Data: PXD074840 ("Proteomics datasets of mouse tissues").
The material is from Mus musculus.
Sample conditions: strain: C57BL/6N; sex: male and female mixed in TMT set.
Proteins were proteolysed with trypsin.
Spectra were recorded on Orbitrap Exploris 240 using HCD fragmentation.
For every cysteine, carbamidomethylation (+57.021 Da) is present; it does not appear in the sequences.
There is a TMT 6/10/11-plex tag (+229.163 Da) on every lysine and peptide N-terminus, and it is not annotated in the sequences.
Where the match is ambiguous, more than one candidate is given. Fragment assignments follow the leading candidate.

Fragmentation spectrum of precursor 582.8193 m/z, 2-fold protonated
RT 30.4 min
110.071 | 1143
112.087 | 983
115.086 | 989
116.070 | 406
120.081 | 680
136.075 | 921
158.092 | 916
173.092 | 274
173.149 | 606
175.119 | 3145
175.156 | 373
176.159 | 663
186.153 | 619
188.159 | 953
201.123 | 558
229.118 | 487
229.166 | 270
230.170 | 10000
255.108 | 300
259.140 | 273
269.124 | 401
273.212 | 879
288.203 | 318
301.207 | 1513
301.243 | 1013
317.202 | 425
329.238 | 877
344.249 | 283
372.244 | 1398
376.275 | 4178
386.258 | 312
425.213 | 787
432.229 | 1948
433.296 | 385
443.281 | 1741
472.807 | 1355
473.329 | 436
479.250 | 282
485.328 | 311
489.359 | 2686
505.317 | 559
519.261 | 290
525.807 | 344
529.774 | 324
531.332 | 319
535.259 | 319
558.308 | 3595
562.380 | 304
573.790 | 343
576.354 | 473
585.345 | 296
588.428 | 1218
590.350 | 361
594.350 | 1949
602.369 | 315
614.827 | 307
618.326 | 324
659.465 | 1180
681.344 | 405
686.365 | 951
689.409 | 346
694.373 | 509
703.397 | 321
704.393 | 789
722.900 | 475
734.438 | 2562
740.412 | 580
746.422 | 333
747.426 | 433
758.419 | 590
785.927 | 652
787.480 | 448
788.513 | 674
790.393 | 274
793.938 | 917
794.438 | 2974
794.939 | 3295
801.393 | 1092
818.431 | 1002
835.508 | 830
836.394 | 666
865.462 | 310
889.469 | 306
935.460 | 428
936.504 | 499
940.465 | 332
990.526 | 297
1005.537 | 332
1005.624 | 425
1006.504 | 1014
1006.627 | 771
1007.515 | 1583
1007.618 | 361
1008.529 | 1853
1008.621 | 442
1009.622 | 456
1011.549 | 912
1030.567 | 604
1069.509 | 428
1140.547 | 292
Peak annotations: intact tag at 230.17; y1 at 175.12; b2 at 443.28; a1 at 301.24; b5 at 818.43; imm. R-NH3 at 112.09; y1-NH3 at 158.09; b1 at 329.24; b4 at 704.39; imm. F at 120.08; y7 at 836.39; b3 at 590.35; b6 at 889.47; b7 at 990.53; y2-NH3 at 259.14
Candidate: VNFNNATR
How sure: probable
Mods: only the fixed ones; Molecular formula: C47[13C]4H82N15[15N]O15; Mass error: -0.8 ppm; Bond coverage: 7 of 7; Taxon: Mus musculus; Precursor neutral mass: 1163.624 Da